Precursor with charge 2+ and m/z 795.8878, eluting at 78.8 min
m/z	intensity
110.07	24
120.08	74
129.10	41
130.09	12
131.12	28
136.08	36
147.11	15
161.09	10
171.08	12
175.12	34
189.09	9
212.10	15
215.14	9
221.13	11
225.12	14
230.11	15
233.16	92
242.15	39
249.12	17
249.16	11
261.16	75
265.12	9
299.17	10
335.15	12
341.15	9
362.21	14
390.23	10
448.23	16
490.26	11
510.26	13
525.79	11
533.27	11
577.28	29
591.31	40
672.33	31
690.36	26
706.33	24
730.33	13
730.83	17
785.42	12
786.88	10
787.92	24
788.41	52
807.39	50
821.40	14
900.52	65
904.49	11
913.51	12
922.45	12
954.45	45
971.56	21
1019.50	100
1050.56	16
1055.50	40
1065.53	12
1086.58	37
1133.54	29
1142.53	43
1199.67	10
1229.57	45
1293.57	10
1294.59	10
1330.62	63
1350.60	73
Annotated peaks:
175.12	y1 +R
490.26	y4 +SVE
591.31	y5 +T
706.33	y6 +D
807.39	y7 +T
954.45	y8 +F
1055.50	y9 +T
1142.53	y10 +S
1229.57	y11 +S
1330.62	y12 +T
261.16	b2 +IF
362.21	b3 +T
730.33	y13-H2O++
730.83	y13-NH3++
233.16	a2
786.88	p-H2O++
161.09	internal TS-CO
171.08	internal TS-H2O
189.09	internal TS
221.13	internal FT-CO
249.12	internal FT
120.08	Imm-F
First choice: IFTSSTFTDTSVER
ID confidence: confident
Modified residues: none; Precursor error: +2.3 ppm; Matched intensity: 44%; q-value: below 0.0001; Precursor neutral mass: 1589.761 Da; Order not shown by the fragments: I1-F2, S11-E13
Likely also present: GATYLDAPVSGGITAAK [z=2] - y1 147.11, b3 230.11, y4 390.23, y10 900.52, y11 971.56, y12 1086.58, y13 1199.67

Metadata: The sample derives from Nematostella vectensis. Peptides were generated by digestion with trypsin. How were the spectra acquired? On Q Exactive, using HCD.